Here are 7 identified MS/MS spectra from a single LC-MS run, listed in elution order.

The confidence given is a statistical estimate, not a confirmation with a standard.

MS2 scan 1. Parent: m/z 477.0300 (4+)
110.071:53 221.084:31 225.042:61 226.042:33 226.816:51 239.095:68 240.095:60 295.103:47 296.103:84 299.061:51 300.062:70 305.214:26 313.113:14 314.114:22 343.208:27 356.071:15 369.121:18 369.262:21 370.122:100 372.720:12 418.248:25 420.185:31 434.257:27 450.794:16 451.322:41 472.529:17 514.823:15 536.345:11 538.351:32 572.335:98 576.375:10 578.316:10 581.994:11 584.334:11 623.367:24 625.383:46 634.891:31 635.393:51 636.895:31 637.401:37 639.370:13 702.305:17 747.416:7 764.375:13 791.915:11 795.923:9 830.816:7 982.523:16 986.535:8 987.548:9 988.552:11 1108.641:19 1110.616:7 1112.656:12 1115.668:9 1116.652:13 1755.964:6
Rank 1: [+304.2071]-K[+304.2071]YQDHSSK[+304.2071] (confidence 99%)
Formula: C66[13C]21H140N16[15N]6O24 | Mass error: -1.5 ppm | Neutral mass: 1904.091 Da
Assigned peaks: 110.071 immonium H, 305.214 whole tag, 369.262 b1^2, 372.720 y4-H2O^2, 450.794 b2^2, 451.322 y1, 472.529 prec-H2O^4, 514.823 b3^2, 538.351 y2, 572.335 b4^2, 625.383 y3

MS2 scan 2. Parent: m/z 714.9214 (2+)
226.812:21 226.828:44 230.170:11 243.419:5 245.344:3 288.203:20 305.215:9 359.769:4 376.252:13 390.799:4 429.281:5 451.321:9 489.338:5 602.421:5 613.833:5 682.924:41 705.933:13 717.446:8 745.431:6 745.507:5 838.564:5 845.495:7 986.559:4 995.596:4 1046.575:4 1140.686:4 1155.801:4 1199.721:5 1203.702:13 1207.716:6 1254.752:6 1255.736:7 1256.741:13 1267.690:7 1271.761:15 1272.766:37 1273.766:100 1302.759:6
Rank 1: [+304.2071]-ALIDNM[+15.9949]K[+304.2071] (confidence 90%)
Formula: C50[13C]14H111N11[15N]4O18S | Mass error: -1.5 ppm | Neutral mass: 1427.828 Da
Assigned peaks: 305.215 whole tag, 376.252 b1, 451.321 y1, 489.338 b2, 602.421 b3, 682.924 prec-CH4SO^2, 717.446 b4

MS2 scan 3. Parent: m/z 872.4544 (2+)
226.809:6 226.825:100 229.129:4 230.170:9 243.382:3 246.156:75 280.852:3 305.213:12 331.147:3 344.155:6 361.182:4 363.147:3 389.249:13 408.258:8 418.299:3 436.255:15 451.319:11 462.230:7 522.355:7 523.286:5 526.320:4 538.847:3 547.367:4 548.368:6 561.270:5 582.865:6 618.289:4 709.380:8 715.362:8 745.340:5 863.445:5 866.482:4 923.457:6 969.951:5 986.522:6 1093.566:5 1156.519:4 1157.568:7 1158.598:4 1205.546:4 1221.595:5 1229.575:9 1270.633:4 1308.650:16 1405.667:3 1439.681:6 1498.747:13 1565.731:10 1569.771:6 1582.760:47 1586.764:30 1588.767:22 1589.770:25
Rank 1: [+304.2071]-MSGAGNTFSLIDAR (confidence 99%)
Formula: C68[13C]7H123N19[15N]2O24S | Mass error: -0.2 ppm | Neutral mass: 1742.894 Da
Assigned peaks: 229.129 y2-NH3, 246.156 y2, 305.213 whole tag, 344.155 y3-NH3, 361.182 y3, 408.258 a1, 436.255 b1, 523.286 b2, 863.445 prec-H2O^2, 923.457 b7, 1093.566 y10, 1157.568 b9, 1270.633 b10, 1308.650 y13, 1498.747 b12, 1569.771 b13

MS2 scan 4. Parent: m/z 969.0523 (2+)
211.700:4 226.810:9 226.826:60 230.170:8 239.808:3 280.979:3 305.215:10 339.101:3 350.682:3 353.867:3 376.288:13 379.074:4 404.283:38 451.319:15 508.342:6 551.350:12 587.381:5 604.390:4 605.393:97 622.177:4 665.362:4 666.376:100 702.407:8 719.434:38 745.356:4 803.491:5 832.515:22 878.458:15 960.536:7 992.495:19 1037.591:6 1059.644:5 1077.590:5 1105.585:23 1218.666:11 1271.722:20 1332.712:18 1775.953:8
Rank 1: [+304.2071]-VFDPDNIINPGK[+304.2071] (confidence 99%)
Formula: C76[13C]14H143N17[15N]4O25 | Mass error: -0.8 ppm | Neutral mass: 1936.090 Da
Assigned peaks: 305.215 whole tag, 376.288 a1, 404.283 b1, 451.319 y1, 508.342 y2, 551.350 b2, 587.381 y3-H2O, 605.393 y3, 666.376 b3, 702.407 y4-NH3, 719.434 y4, 832.515 y5, 878.458 b5, 960.536 prec-NH3^2, 992.495 b6, 1059.644 y7, 1077.590 a7, 1105.585 b7, 1218.666 b8, 1271.722 y9, 1332.712 b9

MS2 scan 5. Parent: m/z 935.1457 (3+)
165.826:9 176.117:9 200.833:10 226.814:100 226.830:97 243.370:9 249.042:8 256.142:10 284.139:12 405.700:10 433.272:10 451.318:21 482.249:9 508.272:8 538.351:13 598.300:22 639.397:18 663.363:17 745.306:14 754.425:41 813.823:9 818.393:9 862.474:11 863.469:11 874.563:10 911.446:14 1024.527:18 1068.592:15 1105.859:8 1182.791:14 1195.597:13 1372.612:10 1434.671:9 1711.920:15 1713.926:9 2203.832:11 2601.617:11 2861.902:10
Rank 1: [+304.2071]-GETAM[+15.9949]TINGPWAWSNIDTSK[+304.2071] (confidence 90%)
Formula: C111[13C]14H193N27[15N]4O39S | Mass error: +0.3 ppm | Neutral mass: 2802.415 Da
Assigned peaks: 451.318 y1, 538.351 y2, 639.397 y3, 663.363 b4, 754.425 y4, 911.446 b6, 1024.527 b7, 1068.592 y7, 1195.597 b9

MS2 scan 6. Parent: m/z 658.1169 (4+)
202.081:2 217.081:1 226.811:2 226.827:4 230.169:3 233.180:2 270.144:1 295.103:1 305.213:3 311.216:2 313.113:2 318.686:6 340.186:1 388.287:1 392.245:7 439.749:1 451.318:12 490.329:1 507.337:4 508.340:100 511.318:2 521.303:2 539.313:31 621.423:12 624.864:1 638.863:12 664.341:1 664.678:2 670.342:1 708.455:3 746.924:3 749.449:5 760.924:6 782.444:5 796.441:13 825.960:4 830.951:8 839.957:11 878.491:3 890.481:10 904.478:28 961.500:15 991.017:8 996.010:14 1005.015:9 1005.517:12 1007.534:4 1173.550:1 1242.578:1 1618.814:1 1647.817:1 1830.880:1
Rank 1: [+304.2071]-SFPIEELRPFASENSLGK[+304.2071] (confidence 99%)
Formula: C107[13C]14H191N25[15N]4O35 | Mass error: -0.9 ppm | Neutral mass: 2628.438 Da
Assigned peaks: 202.081 internal NS, 217.081 internal SE, 305.213 whole tag, 311.216 y3^2, 340.186 internal PIE, 392.245 b1, 451.318 y1, 490.329 y2-H2O, 508.340 y2, 511.318 a2, 521.303 b2-H2O, 539.313 b2, 621.423 y3, 638.863 b8^2, 708.455 y4, 749.449 b4, 760.924 b10^2, 796.441 b11^2, 830.951 b12-H2O^2, 839.957 b12^2, 878.491 b5, 904.478 b13^2, 961.500 b14^2, 996.010 b15-H2O^2, 1005.015 b15^2, 1005.517 b15^2 isotope, 1007.534 b6

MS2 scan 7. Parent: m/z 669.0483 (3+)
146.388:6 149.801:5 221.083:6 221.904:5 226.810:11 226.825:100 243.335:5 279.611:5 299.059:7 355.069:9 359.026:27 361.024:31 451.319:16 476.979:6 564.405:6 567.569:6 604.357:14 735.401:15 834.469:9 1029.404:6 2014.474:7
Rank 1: [+304.2071]-EGIMVFEPAYLK[+304.2071] (confidence 90%)
Formula: C82[13C]14H151N15[15N]4O24S | Mass error: -1.0 ppm | Neutral mass: 2004.123 Da
Assigned peaks: 451.319 y1, 564.405 y2, 604.357 b3, 735.401 b4, 834.469 b5

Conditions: Species sampled: Bdellovibrio bacteriovorus HD100. Sample details: strain: HD100 and K-12 MG1655; material: cell pellet; genotype: wild type; medium: Ca/HEPES buffer. Protease used: trypsin. Measurements were performed with Orbitrap Fusion Lumos as the instrument.